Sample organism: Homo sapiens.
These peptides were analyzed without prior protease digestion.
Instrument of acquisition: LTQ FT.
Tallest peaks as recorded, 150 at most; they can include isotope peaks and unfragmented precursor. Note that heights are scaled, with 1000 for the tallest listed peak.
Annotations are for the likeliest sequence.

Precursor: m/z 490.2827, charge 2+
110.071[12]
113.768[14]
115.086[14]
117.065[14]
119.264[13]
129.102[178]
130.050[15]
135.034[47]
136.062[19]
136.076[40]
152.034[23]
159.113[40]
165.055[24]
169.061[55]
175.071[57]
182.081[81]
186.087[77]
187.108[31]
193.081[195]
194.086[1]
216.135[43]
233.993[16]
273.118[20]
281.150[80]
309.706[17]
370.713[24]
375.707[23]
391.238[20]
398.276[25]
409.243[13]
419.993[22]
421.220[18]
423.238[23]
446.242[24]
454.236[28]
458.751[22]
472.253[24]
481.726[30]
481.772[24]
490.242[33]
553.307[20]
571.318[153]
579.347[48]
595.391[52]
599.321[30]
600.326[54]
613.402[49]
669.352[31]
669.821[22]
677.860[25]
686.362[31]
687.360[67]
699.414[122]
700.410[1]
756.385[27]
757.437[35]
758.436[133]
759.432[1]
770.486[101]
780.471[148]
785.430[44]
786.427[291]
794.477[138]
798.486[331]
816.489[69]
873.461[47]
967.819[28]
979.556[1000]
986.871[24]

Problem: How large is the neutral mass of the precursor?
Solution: 978.551 Da, found by subtracting 1.00728 from the m/z and multiplying the difference by 2.

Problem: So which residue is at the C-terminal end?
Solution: Tyrosine, Y.

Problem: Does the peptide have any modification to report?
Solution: Nope.

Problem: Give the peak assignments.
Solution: 182.081: y1; 281.150: y2; 409.243: y3; 579.347: y5; 794.477: y7; 186.087: b2; 273.118: b3; 472.253: b5; 571.318: b6; 699.414: b7; 798.486: b8; 169.061: b2-NH3; 454.236: b5-H2O; 553.307: b6-H2O; 780.471: b8-H2O; 770.486: a8; 481.772: precursor-NH3++; 979.556: precursor; 398.276: int AVKV; 136.076: immonium Y

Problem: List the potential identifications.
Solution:
* GQSKAVKVY	very strong, 99%

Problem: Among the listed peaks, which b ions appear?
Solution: b2, b3, b5, b6, b7 and b8.